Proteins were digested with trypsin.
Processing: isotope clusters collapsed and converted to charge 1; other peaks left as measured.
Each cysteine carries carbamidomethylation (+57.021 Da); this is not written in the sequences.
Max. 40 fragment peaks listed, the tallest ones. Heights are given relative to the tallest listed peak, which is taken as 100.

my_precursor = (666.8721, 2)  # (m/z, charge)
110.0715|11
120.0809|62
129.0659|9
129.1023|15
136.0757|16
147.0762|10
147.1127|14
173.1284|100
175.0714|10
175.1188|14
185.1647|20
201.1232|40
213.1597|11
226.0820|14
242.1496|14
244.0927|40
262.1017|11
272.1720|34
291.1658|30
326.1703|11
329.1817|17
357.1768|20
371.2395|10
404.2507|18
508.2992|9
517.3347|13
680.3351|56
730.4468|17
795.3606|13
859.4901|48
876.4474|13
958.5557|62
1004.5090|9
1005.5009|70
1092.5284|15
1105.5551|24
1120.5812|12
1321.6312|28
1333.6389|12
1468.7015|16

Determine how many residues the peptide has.
It has 13 residues.

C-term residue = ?
Lysine, K.

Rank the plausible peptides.
SSSIVENVLIGSK
Certainty: confident

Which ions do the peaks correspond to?
y9 at 958.5557 | y8 at 859.4901 | b3-H2O at 244.0927 | y3 at 291.1658 | b4-H2O at 357.1768 | y4 at 404.2507 | y7 at 730.4468 | y1-H2O at 129.1023 | y1 at 147.1127 | y5 at 517.3347 | b3 at 262.1017 | b2 at 175.0714 | a2 at 147.0762

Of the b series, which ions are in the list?
b2 and b3.

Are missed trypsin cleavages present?
Zero.

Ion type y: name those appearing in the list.
y1, y3, y4, y5, y7, y8 and y9.